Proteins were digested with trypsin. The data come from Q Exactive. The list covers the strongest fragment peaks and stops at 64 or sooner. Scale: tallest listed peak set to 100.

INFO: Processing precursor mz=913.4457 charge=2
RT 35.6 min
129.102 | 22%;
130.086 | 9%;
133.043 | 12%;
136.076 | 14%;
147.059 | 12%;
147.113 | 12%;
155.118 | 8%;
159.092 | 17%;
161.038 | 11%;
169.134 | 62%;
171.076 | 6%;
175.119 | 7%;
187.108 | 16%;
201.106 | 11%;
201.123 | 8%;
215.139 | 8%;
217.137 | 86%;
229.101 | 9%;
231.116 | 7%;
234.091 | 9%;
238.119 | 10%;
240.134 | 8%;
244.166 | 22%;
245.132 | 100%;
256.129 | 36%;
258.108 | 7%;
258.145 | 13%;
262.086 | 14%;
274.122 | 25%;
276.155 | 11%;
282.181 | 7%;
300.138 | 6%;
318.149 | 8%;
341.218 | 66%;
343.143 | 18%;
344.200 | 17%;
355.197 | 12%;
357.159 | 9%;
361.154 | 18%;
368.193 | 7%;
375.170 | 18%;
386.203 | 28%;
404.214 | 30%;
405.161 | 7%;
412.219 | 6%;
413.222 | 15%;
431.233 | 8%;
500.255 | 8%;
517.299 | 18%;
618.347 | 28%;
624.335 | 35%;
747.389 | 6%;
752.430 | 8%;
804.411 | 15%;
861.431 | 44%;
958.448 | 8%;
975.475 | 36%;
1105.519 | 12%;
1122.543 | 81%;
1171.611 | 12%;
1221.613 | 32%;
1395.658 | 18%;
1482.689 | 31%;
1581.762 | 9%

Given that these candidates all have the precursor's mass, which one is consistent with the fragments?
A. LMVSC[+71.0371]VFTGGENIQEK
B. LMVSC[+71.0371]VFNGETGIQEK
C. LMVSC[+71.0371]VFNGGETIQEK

C, which is LMVSC[+71.0371]VFNGGETIQEK.

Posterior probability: 0.90
Ion assignments:
| m/z | ion |
|---|---|
| 129.102 | y1-H2O |
| 130.086 | y1-NH3 |
| 147.113 | y1 |
| 187.108 | internal-VS |
| 215.139 | internal-TI |
| 217.137 | a2 |
| 231.116 | internal-MV |
| 234.091 | internal-SC[+71.0371]-CO |
| 245.132 | b2 |
| 258.108 | internal-QE |
| 258.145 | y2-H2O |
| 262.086 | internal-SC[+71.0371] |
| 274.122 | internal-C[+71.0371]V |
| 276.155 | y2 |
| 300.138 | internal-MVS-H2O |
| 318.149 | internal-MVS |
| 343.143 | internal-VSC[+71.0371]-H2O |
| 344.200 | b3 |
| 361.154 | internal-VSC[+71.0371] |
| 386.203 | y3-H2O |
| 404.214 | y3 |
| 413.222 | b4-H2O |
| 431.233 | b4 |
| 517.299 | y4 |
| 618.347 | y5 |
| 747.389 | y6 |
| 804.411 | y7 |
| 861.431 | y8 |
| 958.448 | y9-NH3 |
| 975.475 | y9 |
| 1105.519 | y10-NH3 |
| 1122.543 | y10 |
| 1221.613 | y11 |
| 1395.658 | y12 |
| 1482.689 | y13 |
| 1581.762 | y14 |